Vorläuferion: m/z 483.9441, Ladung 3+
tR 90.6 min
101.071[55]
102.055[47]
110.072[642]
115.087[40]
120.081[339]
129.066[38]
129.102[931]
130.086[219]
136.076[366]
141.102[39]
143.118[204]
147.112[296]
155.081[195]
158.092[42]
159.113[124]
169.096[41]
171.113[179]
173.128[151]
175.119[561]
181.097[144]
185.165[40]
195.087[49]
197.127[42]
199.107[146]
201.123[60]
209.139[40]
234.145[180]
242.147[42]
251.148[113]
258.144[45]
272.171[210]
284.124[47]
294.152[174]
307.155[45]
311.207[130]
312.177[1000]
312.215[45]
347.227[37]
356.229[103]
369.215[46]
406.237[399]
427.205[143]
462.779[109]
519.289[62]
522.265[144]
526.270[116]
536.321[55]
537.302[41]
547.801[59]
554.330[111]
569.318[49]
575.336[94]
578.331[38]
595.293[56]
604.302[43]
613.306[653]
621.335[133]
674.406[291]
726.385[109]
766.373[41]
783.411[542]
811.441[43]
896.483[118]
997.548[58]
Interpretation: [+43.0058]-KLAPTIGISVDHR, fair
Explained peaks: {"y1": 175.119, "y2": 312.177, "y3": 427.205, "y4": 526.270, "y5": 613.306, "y5²⁺": 307.155, "y6": 726.385, "y7": 783.411, "y8": 896.483, "y9": 997.548, "y10²⁺": 547.801, "b3": 356.229, "b5": 554.330, "b9²⁺": 462.779, "y1-NH3": 158.092, "y5-H2O": 595.293, "y7-NH3": 766.373, "b5-H2O": 536.321, "b5-NH3": 537.302, "internal AP-CO": 141.102, "internal IG-CO": 143.118, "internal AP": 169.096, "internal IG": 171.113, "internal IS-CO": 173.128, "internal PT-H2O": 181.097, "internal PT": 199.107, "internal IS": 201.123, "internal GIS": 258.144, "internal PTIG": 369.215, "imm(H)": 110.072}

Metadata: Enzymatic digestion was performed using trypsin. The spectra were recorded on Q Exactive.